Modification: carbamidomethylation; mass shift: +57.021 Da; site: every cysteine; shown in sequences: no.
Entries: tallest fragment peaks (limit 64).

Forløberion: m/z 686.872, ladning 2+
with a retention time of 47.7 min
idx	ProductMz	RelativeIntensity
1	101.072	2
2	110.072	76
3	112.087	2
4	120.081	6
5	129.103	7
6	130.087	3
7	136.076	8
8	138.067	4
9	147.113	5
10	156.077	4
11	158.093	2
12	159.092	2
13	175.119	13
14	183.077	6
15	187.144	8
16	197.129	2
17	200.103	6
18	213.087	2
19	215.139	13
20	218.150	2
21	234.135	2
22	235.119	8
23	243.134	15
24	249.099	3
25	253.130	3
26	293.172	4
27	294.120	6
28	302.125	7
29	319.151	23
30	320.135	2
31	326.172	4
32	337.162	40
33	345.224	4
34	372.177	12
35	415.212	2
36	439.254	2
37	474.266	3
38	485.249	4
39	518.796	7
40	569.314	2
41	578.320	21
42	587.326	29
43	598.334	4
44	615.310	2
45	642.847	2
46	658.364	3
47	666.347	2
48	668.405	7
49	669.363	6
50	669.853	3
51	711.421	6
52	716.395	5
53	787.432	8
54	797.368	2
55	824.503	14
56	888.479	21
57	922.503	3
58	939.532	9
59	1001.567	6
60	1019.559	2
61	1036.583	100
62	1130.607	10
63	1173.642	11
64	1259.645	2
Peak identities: y(1) = 175.12, y(3) = 485.25, y(4) = 598.33, y(5) = 711.42, y(6) = 824.50, y(7) = 939.53, y(8) = 1036.58, y(8) 2+ = 518.80, y(9) = 1173.64, y(9) 2+ = 587.33, b(2) = 200.10, b(3) = 337.16, y(1)-NH3 = 158.09, y(7)-NH3 = 922.50, y(8)-NH3 = 1019.56, y(9)-H2O 2+ = 578.32, y(10)-NH3 2+ = 642.85, b(2)-NH3 = 183.08, b(3)-H2O = 319.15, b(3)-NH3 = 320.14, internal-PD = 213.09, internal-HP = 235.12, internal-PDI = 326.17, internal-PDIL = 439.25, imm. Q = 101.07, imm. H = 110.07, imm. R-NH3 = 112.09, imm. F = 120.08, imm. Y = 136.08
Candidate: AQHPDILLFYR - firm, 99%
Modified residues: none
Chemical formula: C65H97N17O16
Theoretical neutral mass: 1371.7299 Da
Backbone bonds with an ion: 8 of 10
Residues whose order the peaks leave open: A1-Q2, F9-Y10

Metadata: The sample was sourced from Photorhabdus laumondii. The study examines how the Hfq-dependent small RNA ArcZ controls specialized metabolite production in entomopathogenic bacteria by base-pairing with the mRNA of the repressor HexA. Label-free proteomics of bacterial cell pellets was used alongside transcriptomics to describe the regulon. Protease for the digest: trypsin. What were the spectra measured on? Q Exactive.